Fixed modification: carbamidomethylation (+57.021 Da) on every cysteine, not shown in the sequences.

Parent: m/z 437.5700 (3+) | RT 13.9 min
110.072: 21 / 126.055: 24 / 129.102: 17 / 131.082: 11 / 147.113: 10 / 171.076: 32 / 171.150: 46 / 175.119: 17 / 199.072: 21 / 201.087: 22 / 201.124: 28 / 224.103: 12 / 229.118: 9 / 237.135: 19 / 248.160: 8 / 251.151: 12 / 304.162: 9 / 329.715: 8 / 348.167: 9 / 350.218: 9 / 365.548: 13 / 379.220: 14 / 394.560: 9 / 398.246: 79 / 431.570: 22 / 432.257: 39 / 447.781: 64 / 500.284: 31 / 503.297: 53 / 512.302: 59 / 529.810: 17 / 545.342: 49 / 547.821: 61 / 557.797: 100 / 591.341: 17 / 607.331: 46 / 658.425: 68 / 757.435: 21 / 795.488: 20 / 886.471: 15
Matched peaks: y1 175.119, y2 304.162, y3 432.257, y4 545.342, y5 658.425, y5^2+ 329.715, y6 795.488, y6^2+ 398.246, y7^2+ 447.781, y8^2+ 512.302, y9^2+ 547.821, y9^3+ 365.548, y10^2+ 591.341, y10^3+ 394.560, y8-18^2+ 503.297, b2-18 199.072, prec-18^3+ 431.570, internal-AE 201.087, internal-EV-28 201.124, internal-EV 229.118, internal-VH 237.135, internal-HL 251.151, internal-VHL 350.218, imm. H 110.072
Interpretation: ESAEVHLIKER, strong, 90%
Modified residues: none
Chemical formula: C56H95N17O19
Matched intensity: 64%
Backbone bonds with an ion: 10 of 10
Protein match: Coiled-coil domain-containing protein 92 (CCDC92, Q53HC0)
Taxon: Homo sapiens
Observed mass: 1309.688 Da

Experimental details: The sample is from Homo sapiens. The proteins underwent trypsin digestion. The peptide ions were fragmented by HCD.